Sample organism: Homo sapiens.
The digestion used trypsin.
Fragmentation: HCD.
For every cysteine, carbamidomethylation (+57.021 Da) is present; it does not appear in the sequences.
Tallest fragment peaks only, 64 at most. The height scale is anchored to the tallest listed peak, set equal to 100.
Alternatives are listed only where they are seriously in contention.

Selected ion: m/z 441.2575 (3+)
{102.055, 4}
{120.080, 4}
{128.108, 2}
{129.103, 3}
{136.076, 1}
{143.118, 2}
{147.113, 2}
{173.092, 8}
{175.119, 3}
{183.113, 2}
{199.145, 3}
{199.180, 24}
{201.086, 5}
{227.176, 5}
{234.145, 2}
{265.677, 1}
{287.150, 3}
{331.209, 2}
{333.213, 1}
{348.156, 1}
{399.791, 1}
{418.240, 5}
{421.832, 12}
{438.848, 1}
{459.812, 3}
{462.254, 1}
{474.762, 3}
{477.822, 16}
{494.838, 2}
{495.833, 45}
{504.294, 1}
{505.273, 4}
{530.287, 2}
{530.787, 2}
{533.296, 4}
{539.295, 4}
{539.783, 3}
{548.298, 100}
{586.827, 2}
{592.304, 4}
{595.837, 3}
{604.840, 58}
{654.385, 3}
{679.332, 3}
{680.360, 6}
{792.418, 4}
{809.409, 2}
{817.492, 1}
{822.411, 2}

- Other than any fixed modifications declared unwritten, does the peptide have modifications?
  No, nothing to report.

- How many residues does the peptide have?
  12 residues long.

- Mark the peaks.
  175.119 [y1], 331.209 [y3], 418.240 [y4], 505.273 [y5], 592.304 [y6], 679.332 [y7], 792.418 [y8], 474.762 [y9 2+], 548.298 [y10 2+], 604.840 [y11 2+], 227.176 [b2], 265.677 [b4 2+], 817.492 [b7], 539.295 [y10-H2O 2+], 539.783 [y10-NH3 2+], 595.837 [y11-H2O 2+], 199.180 [a2], 504.294 [internal-FRLS], 120.080 [F immonium]

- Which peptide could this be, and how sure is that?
  LIFRLSSSSGVR
Confidence: high, 99%

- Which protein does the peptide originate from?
  Phosphoglucomutase-like protein 5 (PGM5, Q15124), residues 505 to 516.

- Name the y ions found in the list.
  y1, y3, y4, y5, y6, y7, y8, y9, y10 and y11.